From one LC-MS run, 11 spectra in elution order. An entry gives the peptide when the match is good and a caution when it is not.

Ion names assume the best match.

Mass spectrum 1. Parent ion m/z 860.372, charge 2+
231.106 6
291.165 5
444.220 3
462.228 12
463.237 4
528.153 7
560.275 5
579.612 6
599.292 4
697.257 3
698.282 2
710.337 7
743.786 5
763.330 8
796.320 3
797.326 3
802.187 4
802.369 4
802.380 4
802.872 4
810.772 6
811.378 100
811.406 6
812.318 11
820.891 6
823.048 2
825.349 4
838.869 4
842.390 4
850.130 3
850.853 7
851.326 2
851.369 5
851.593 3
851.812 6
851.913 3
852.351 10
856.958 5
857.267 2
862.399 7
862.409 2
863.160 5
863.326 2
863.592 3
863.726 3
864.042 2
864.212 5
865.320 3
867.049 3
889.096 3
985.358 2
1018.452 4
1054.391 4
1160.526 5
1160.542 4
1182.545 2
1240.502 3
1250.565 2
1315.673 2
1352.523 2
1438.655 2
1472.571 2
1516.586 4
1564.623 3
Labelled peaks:
811.378  parent-H3PO4++
462.228  y6
291.165  y3
1160.526  b13-H3PO4
560.275  b5
1054.391  b11-H2O
599.292  b6-H2O
1516.586  b17
444.220  y6-H2O
985.358  b10
Likeliest peptide: RTNSTGGS[+79.9663]SGSSVGGGSGK
Estimated probability: 35%
Other contenders: RTNSTGGSS[+79.9663]GSSVGGGSGK (25%); RTNS[+79.9663]TGGSSGSSVGGGSGK (15%); RTNSTGGSSGS[+79.9663]SVGGGSGK (5%); none of these (20%)
The peaks do not settle the modification site.

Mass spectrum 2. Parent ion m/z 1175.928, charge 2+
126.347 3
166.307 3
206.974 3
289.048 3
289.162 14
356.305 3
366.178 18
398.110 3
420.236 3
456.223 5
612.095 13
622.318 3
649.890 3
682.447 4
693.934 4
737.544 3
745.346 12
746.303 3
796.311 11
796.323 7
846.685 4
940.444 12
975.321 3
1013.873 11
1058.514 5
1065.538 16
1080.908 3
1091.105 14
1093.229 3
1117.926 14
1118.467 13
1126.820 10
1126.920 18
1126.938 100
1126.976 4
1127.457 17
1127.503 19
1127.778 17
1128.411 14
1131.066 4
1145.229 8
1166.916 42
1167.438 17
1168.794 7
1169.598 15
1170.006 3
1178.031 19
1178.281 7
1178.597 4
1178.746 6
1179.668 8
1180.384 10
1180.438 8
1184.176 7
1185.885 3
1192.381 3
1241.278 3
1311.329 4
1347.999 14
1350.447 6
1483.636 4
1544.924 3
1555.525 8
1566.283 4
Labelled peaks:
1126.938  parent-H3PO4++
1166.916  parent-H2O++
366.178  b3
289.162  y3
796.311  b7
1350.447  b12
Likeliest peptide: HLDGEEDGSS[+79.9663]DQSQAS[+79.9663]GTTGGR
Estimated probability: 20%
Other contenders: HLDGEEDGSS[+79.9663]DQS[+79.9663]QASGTTGGR (10%); HLDGEEDGSS[+79.9663]DQSQASGTT[+79.9663]GGR (10%); HLDGEEDGS[+79.9663]SDQSQAS[+79.9663]GTTGGR (5%); none of these (55%)
The peaks do not settle the modification site.

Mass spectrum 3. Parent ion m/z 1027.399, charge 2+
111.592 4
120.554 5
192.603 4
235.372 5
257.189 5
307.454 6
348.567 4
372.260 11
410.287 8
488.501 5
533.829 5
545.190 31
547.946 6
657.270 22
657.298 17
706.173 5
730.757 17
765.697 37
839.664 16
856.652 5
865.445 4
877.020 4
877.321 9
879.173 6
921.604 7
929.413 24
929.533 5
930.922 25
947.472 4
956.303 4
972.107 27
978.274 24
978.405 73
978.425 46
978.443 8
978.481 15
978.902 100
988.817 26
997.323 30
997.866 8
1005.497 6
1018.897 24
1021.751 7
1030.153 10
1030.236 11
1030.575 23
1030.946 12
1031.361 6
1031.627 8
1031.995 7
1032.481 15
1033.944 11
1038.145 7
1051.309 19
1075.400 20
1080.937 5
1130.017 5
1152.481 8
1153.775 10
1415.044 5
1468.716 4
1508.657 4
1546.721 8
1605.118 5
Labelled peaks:
978.405  parent-H3PO4++
1018.897  parent-NH3++
657.270  b6-H3PO4
372.260  y3
Likeliest peptide: S[+79.9663]EEISESES[+79.9663]EETNAPKK
Estimated probability: 20%
Other contenders: S[+79.9663]EEISESESEET[+79.9663]NAPKK (15%); S[+79.9663]EEISES[+79.9663]ESEETNAPKK (10%); S[+79.9663]EEIS[+79.9663]ESESEETNAPKK (10%); none of these (45%)
The peaks do not settle the modification site.

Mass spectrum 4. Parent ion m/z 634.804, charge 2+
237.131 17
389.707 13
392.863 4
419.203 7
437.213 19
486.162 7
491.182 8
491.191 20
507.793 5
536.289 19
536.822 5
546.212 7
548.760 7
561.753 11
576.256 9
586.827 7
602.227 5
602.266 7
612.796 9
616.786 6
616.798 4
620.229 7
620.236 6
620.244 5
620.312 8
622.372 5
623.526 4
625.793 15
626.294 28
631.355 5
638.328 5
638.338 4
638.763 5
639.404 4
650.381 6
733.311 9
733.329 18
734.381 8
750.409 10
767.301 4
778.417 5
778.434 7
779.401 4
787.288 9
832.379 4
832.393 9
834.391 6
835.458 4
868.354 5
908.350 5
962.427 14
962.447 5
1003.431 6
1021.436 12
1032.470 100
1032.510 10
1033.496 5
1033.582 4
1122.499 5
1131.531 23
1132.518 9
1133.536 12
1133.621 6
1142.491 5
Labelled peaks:
1032.470  y8
626.294  parent-NH3++
1131.531  y9
491.191  y3
437.213  b4
536.289  b5
237.131  b2
625.793  parent-H2O++
389.707  b7++
1021.436  b8
561.753  b9++
733.311  y5
486.162  int(LEY[+79.9663])
419.203  b4-H2O
620.236  y4
1003.431  b8-H2O
602.227  y4-H2O
778.417  b7
1122.499  b9
631.355  b6-H2O
832.379  y6
Likeliest peptide: HVAEVLEY[+79.9663]TK
Estimated probability: 99%
PTMs: phosphorylation on Y8
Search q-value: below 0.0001
Organism: Homo sapiens

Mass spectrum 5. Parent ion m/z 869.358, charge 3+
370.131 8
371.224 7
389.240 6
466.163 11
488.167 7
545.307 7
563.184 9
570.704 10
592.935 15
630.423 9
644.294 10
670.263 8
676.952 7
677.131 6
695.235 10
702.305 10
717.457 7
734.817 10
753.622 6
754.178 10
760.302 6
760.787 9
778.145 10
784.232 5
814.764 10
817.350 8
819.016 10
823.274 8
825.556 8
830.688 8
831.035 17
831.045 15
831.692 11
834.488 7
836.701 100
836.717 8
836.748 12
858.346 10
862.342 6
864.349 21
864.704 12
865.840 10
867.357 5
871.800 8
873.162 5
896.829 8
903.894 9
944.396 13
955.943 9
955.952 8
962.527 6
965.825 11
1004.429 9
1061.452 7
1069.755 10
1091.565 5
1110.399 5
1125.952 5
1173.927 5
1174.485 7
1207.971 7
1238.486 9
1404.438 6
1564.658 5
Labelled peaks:
836.701  parent-H3PO4+++
466.163  b5-H2O
814.764  b14-NH3++
630.423  y5
1004.429  y16++
370.131  b4
823.274  b14++
717.457  y6
371.224  y3-H2O
389.240  y3
1173.927  b20++
784.232  b8-NH3
Likeliest peptide: [-17.0265]-QNGSNDSDRY[+79.9663]SDNEEDSKIELK
Estimated probability: 80%
Other contenders: [-17.0265]-QNGSNDSDRYS[+79.9663]DNEEDSKIELK (5%); none of these (15%)
The peaks do not settle the modification site.
Organism: Homo sapiens

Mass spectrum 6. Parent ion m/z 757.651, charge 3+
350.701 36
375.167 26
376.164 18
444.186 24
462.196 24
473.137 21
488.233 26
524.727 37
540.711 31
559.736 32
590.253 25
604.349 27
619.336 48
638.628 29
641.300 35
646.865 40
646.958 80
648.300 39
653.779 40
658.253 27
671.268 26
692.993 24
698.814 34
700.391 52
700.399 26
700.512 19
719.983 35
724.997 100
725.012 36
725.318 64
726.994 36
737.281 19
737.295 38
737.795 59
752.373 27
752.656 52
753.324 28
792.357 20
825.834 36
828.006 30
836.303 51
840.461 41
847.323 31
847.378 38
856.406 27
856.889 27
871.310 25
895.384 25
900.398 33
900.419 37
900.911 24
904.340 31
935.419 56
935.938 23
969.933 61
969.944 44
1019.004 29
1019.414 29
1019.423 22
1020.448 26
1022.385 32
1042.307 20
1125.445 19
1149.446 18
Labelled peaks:
724.997  parent-H3PO4+++
969.933  y18-H3PO4++
935.419  y17++
840.461  y8-H3PO4
653.779  b13-H3PO4++
847.378  y15-H2O++
350.701  y6++
658.253  b12-H2O++
375.167  b4-H3PO4
700.399  y6
590.253  b6-H3PO4
462.196  b5-H3PO4
473.137  b4
792.357  y14++
737.281  b14-H3PO4++
Likeliest peptide: SFS[+79.9663]ASQSTDREGAS[+79.9663]PVTEVR
Estimated probability: 40%
Other contenders: SFS[+79.9663]ASQS[+79.9663]TDREGASPVTEVR (15%); S[+79.9663]FSASQSTDREGAS[+79.9663]PVTEVR (15%); SFSAS[+79.9663]QSTDREGAS[+79.9663]PVTEVR (10%); none of these (20%)
The peaks do not settle the modification site.

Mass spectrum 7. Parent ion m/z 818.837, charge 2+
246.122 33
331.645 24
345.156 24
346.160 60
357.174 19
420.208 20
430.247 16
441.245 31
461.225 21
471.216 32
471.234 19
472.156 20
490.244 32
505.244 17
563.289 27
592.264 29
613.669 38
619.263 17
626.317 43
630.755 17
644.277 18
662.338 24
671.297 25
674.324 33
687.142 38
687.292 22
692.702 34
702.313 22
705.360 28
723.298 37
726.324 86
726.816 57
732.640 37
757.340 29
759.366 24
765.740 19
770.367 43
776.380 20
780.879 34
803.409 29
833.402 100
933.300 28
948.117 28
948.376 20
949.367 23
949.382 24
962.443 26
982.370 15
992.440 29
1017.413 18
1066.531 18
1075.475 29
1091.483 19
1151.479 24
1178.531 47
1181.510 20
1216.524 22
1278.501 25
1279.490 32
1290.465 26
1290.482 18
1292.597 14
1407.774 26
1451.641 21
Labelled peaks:
592.264  y5
705.360  y6
1278.501  y10
949.382  y7 iso1
687.292  y11-H2O++
948.376  y7
1017.413  y8-H2O
630.755  y10-H2O++
505.244  y4
Likeliest peptide: NMIENSY[+79.9663]LSDNTR
Estimated probability: 65%
Other contenders: NMIENS[+79.9663]YLSDNTR (20%)
The peaks do not settle the modification site.
Organism: Homo sapiens
Likely interfering peptide: LAC[+57.0215]LSEEGNEIESGK, charge 2, m/z 818.38; its peaks: y4 420.208, y6 662.338, y7 776.380, y8 833.402, y9 962.443, y10 1091.483, y13 1451.641

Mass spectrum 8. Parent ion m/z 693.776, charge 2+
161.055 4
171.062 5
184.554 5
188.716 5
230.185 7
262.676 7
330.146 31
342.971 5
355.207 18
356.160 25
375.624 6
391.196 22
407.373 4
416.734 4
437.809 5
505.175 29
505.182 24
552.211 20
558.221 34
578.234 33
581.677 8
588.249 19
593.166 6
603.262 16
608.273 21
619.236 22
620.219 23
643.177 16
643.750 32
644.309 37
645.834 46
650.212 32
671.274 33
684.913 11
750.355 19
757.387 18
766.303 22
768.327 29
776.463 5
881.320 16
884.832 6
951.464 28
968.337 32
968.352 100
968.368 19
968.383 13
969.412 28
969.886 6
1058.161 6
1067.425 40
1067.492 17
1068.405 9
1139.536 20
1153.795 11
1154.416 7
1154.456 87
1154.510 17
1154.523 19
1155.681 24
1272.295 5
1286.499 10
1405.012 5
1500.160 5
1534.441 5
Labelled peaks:
968.352  y7
1154.456  y9
1067.425  y8
768.327  b7
505.182  y3
766.303  y5
619.236  y4
881.320  y6
Likeliest peptide: TMSVSDFNY[+79.9663]SR
Estimated probability: 99%
PTMs: phosphorylation on Y9
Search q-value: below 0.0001
Organism: Homo sapiens

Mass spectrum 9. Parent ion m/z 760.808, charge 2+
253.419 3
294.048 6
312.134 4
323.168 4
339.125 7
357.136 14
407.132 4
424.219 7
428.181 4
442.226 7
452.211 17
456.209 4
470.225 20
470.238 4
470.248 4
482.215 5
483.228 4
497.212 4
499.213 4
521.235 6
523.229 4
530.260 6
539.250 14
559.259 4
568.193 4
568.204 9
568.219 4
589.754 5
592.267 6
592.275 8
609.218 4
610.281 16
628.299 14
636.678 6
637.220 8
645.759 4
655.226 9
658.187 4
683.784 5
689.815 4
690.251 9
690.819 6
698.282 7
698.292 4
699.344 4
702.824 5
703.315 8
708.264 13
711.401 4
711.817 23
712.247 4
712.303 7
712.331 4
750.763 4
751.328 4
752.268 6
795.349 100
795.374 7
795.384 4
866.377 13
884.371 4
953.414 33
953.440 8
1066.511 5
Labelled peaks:
795.349  y6
953.414  y8
711.817  parent-H3PO4++
470.225  b5-H3PO4
357.136  b4-H3PO4
628.299  b7-H3PO4
866.377  y7
708.264  b7-H2O
568.204  b5
655.226  b6
637.220  b6-H2O
1066.511  y9
482.215  y3
698.292  y5
645.759  y11++
Likeliest peptide: ETGS[+79.9663]ISAPSEC[+57.0215]FR
Estimated probability: 90%
Other contenders: ET[+79.9663]GSISAPSEC[+57.0215]FR (10%)
The peaks do not settle the modification site.
PTMs: phosphorylation on S4 and carbamidomethylation on C11
Organism: Homo sapiens

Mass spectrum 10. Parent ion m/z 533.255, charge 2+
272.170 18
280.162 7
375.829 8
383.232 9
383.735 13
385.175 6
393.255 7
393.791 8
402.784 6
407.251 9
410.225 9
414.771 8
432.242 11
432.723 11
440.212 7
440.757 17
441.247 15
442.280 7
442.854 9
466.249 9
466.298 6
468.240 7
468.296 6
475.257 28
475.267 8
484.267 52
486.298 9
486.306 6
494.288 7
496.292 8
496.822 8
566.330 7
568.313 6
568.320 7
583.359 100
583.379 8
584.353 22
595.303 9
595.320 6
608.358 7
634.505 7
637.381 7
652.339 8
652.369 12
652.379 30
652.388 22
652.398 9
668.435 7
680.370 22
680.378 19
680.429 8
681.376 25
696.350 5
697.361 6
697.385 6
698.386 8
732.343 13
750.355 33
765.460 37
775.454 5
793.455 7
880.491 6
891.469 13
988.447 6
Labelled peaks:
583.359  y5
484.267  parent-H3PO4++
765.460  y7-H3PO4
750.355  y6
652.379  y6-H3PO4
272.170  y2
732.343  y6-H2O
383.232  y7-H3PO4++
595.303  b6-H3PO4
566.330  y5-NH3
385.175  b4-H3PO4
880.491  y8-H3PO4
468.296  y4-H2O
486.306  y4
696.350  b7-H3PO4
Likeliest peptide: SDIS[+79.9663]PLTPR
Estimated probability: 99%
PTMs: phosphorylation on S4
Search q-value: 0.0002
Organism: Homo sapiens

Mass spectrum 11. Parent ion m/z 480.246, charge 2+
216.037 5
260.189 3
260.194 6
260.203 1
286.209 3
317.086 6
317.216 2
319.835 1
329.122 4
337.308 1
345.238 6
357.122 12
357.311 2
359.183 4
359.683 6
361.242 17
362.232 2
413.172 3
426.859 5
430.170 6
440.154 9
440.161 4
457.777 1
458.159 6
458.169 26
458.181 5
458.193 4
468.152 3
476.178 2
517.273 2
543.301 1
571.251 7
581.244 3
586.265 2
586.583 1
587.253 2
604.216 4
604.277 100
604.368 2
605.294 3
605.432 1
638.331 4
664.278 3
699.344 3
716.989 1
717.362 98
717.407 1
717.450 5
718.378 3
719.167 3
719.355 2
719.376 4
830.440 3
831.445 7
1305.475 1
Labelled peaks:
604.277  y4
717.362  y5
458.169  int(IY[+79.9663]T)
361.242  y3
357.122  int(IY[+79.9663])
571.251  int(IIY[+79.9663]T)
260.194  y2
359.183  y5++
440.161  int(IY[+79.9663]T-H2O)
699.344  y5-H2O
581.244  b4-H2O
830.440  y6
586.265  y4-H2O
587.253  y4-NH3
Likeliest peptide: EIIY[+79.9663]TLK
Estimated probability: 50%
Other contenders: EILY[+79.9663]TLK (50%)
I/L variants: identical fragment masses.

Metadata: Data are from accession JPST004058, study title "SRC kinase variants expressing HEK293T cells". organism=Homo sapiens. Sample conditions: strain: HEK293T; material: cell lysate; extract: TiO2 phosphopeptide enrichment. For digestion, trypsin was used.